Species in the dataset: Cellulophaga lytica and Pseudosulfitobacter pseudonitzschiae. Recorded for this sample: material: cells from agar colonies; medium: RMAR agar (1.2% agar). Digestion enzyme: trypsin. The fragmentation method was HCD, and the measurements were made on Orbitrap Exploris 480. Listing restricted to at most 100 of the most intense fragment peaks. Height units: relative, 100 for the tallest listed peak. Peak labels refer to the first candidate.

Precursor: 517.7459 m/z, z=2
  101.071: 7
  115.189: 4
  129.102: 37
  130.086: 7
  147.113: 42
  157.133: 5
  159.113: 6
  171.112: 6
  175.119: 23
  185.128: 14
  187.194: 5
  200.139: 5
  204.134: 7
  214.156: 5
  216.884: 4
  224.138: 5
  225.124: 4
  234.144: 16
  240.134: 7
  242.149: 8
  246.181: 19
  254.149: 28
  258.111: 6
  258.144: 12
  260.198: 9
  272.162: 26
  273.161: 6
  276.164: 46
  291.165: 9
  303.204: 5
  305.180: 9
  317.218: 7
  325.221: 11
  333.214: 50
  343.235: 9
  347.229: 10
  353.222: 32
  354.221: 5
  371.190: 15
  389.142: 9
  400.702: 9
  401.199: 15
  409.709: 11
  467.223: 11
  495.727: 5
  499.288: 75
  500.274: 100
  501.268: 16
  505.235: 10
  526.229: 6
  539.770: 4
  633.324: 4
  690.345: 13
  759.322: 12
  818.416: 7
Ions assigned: 175.119: y1 +R | 276.164: y2 +T | 505.235: y4 +ND | 633.324: y5 +K | 690.345: y6 +G | 818.416: y7 +Q | 409.709: y7^2 | 467.223: y8^2 +D | 759.322: b7 | 400.702: y7-18^2 | 401.199: y7-17^2 | 101.071: immonium Q
Match: TDQGKNDTR 0.99
Formula: C39H67N15O18; Precursor error: -1.5 ppm; Protein's organism: Cellulophaga lytica; Measured neutral mass: 1033.477 Da; Termini: one end was not made by the enzyme